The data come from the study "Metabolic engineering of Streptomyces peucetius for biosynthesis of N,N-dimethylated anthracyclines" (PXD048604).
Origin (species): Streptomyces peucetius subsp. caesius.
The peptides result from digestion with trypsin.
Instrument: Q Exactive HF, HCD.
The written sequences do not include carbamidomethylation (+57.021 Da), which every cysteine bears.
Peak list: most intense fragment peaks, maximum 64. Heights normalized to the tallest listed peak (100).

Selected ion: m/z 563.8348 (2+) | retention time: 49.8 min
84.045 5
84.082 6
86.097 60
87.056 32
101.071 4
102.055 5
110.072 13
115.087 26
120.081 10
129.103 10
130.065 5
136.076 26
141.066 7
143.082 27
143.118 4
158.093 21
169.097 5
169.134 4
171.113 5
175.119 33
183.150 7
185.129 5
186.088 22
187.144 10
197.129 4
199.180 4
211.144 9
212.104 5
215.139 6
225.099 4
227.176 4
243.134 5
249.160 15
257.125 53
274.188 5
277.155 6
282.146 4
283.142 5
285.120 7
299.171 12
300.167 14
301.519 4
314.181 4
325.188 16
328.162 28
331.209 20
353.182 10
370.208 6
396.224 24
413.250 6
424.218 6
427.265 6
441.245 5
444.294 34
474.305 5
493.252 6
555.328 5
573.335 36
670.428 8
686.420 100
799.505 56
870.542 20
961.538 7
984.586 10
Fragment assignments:
y1 +R 175.12
y2 +V 274.19
y3 +G 331.21
y4 +L 444.29
y5 +E 573.34
y6 +L 686.42
y7 +L 799.51
y8 +A 870.54
y9 +N 984.59
b2 +AA 143.08
b3 +N 257.13
b4 +A 328.16
b5 +L 441.25
y1-NH3 158.09
y3-NH3 314.18
y4-NH3 427.27
b5-NH3 424.22
a2 115.09
a4 300.17
a5 413.25
int(LG-CO) 143.12
int(LG) 171.11
int(AL) 185.13
int(AN) 186.09
int(LL-CO) 199.18
int(LE-CO) 215.14
int(LL) 227.18
int(LE) 243.13
int(NAL) 299.17
int(ANAL) 370.21
E-H2O immonium 84.05
L/I immonium 86.10
N immonium 87.06
E immonium 102.06
Ranked matches: {"AANALLELGVR": 0.99}
Modified residues: none
Intensity explained: 73%
Backbone bonds with an ion: 9 of 10
Protein: Acetyl-coenzyme A synthetase (acs, A0ABY6I953)
Protein's organism: Streptomyces peucetius
Stretches of unproven order: none